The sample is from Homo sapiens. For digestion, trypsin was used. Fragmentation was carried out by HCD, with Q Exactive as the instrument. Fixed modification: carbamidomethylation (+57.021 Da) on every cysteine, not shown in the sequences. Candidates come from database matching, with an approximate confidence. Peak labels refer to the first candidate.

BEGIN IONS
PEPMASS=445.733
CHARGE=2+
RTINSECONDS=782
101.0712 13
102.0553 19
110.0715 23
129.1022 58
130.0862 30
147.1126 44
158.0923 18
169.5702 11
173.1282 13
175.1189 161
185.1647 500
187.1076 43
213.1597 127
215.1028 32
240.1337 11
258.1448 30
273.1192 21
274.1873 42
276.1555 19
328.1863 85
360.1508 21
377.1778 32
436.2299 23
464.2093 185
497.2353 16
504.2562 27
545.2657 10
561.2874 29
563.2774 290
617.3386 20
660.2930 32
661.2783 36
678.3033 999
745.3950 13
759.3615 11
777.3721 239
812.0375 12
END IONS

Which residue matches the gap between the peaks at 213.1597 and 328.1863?
Spacing 115.0266 -> aspartate (D), residue mass 115.0269.

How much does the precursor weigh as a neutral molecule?
889.451 Da. Working: subtract the proton mass 1.00728 from the m/z, then multiply by 2.

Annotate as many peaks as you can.
175.1189: y1; 377.1778: y3; 464.2093: y4; 563.2774: y5; 678.3033: y6; 777.3721: y7; 213.1597: b2; 328.1863: b3; 158.0923: y1-NH3; 273.1192: y2-NH3; 360.1508: y3-NH3; 545.2657: y5-H2O; 660.2930: y6-H2O; 661.2783: y6-NH3; 759.3615: y7-H2O; 185.1647: a2; 187.1076: internal VS; 215.1028: internal VD

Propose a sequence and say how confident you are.
IVDVSSDR
Probability correct: 99%

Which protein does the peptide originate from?
Titin (TTN, Q8WZ42), residues 19232 to 19239.

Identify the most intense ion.
Ion: y6. m/z: 678.3033. Corresponds to the last 6 residues (DVSSDR), charge 1+.